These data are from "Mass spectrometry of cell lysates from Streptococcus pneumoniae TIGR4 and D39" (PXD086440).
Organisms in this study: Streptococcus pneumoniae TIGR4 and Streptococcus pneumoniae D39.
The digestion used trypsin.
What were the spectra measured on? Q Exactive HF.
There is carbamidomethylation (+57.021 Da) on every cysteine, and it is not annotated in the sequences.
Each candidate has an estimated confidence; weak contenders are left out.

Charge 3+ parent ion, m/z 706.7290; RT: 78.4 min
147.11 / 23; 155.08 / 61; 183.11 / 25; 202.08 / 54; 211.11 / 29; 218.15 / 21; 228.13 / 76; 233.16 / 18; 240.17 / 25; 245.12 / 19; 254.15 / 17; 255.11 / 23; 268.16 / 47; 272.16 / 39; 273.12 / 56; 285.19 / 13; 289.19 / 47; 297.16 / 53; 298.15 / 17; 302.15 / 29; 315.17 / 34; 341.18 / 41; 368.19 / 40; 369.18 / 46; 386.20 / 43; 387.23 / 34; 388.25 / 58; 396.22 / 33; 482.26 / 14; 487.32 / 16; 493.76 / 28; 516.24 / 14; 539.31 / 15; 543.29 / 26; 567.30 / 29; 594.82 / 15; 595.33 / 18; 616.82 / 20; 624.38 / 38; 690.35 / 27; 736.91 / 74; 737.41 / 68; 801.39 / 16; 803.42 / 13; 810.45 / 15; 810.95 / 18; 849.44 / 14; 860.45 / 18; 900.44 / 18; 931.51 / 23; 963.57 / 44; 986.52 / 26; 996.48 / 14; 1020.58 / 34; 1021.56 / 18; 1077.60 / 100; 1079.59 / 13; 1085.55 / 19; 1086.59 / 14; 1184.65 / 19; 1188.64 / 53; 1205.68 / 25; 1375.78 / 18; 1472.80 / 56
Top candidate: INSAIFPGIQGGPLEHVVAAK [very high, 99%]
Precursor mass error: +0.9 ppm
From protein: Serine hydroxymethyltransferase (glyA, Q04KR0)
Residues: 251-271
Neutral mass: 2117.165 Da
Annotation: 1077.60 y11, 228.13 b2, 736.91 y15^2, 155.08 internal PG, 388.25 y4, 1472.80 y15, 202.08 internal NS, 297.16 b3-H2O, 1188.64 y12-NH3, 289.19 y3, 268.16 internal PGI, 369.18 b4-NH3, 963.57 y9, 386.20 b4, 368.19 b4-H2O, 272.16 y3-NH3, 624.38 y6, 315.17 b3, 1020.58 y10, 396.22 internal PGIQ, 302.15 internal FPG, 211.11 b2-NH3, 986.52 b20^2, 1205.68 y12, 147.11 y1, 218.15 y2, 1375.78 y14, 810.95 y16^2 M+1, 487.32 y5, 594.82 y12-NH3^2, 539.31 y11^2, 810.45 y16^2, 482.26 b5-NH3